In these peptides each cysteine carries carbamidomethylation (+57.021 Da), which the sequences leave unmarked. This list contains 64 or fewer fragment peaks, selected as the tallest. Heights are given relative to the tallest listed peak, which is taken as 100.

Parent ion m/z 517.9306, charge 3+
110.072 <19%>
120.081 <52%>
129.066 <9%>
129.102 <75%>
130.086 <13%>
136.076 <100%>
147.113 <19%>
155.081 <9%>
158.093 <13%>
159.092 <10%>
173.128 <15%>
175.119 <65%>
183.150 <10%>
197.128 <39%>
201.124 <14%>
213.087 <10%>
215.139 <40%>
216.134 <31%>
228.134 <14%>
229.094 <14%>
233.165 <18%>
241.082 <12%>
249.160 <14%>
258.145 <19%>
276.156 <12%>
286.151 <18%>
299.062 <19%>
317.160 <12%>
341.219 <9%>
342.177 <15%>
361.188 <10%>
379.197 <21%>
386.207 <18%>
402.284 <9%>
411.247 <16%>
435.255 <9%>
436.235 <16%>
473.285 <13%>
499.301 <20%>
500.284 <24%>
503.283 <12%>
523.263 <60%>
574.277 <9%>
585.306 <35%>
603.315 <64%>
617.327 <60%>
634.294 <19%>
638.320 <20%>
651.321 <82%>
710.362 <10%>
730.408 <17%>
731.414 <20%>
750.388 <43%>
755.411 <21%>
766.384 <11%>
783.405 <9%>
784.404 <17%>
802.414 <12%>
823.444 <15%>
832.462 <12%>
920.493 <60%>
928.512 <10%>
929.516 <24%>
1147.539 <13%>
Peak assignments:
175.119,y1
1147.539,y10
574.277,y10(2+)
638.320,y11(2+)
158.093,y1-17
286.151,y5-18(2+)
249.160,a2
120.081,F immonium
136.076,Y immonium
Putative peptide: IYKPFGQEDDALR (leaning); or QVLLDAMDFKDEK (doubtful)
Another sequence also explains some of the peaks.
Observed mass: 1550.770 Da

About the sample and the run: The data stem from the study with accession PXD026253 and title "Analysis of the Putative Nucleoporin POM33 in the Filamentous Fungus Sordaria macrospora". The specimen is from Sordaria macrospora. Mycelium grown 3 d in liquid BMM; anti-TagRFP-T immunoprecipitation on Protein G Dynabeads; SDS-PAGE, lanes cut into 4 pieces, tryptic in-gel digestion, C18 StageTips; nanoLC C18 94 min gradient, Q Exactive HF, top10 HCD DDA; MaxQuant LFQ. Conditions of this sample: material: mycelium; medium: biomalt maize medium (BMM), liquid; time: 3 days growth; extract: anti-TagRFP-T pulldown, in-gel tryptic digest. Digestion of the proteins employed trypsin. Acquisition instrument: Q Exactive HF. Fragment peaks have been charge-reduced to 1+ wherever their charge could be determined.